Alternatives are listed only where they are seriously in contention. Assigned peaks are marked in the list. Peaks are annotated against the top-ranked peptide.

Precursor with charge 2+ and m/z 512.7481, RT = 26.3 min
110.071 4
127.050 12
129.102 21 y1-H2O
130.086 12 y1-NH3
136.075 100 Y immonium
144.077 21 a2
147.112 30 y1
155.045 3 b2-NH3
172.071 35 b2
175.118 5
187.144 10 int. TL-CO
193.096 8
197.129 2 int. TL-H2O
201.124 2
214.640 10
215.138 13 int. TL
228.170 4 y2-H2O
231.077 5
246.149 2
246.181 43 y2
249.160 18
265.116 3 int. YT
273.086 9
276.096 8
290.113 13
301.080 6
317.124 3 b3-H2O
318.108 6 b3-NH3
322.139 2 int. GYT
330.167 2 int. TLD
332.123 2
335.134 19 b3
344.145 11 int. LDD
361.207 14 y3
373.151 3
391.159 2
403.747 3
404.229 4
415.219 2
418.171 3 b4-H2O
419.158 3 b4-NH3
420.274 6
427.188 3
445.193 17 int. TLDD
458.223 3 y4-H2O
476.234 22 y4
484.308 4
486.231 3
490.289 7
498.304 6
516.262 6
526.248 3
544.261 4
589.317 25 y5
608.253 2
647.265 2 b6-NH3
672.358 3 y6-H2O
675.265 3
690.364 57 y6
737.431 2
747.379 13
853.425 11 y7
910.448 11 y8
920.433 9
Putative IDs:
#1 NGYTLDDVK	99%
Elemental formula: C44H69N11O17 | Calculated mass: 1023.4873 Da | Matched intensity: 73% | Cleavages seen: 8 of 8 | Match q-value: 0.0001 | Precursor neutral mass: 1023.482 Da | Residues whose order the peaks leave open: none

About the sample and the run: Protease: trypsin. Which instrument and fragmentation? Orbitrap Exploris 480 and HCD.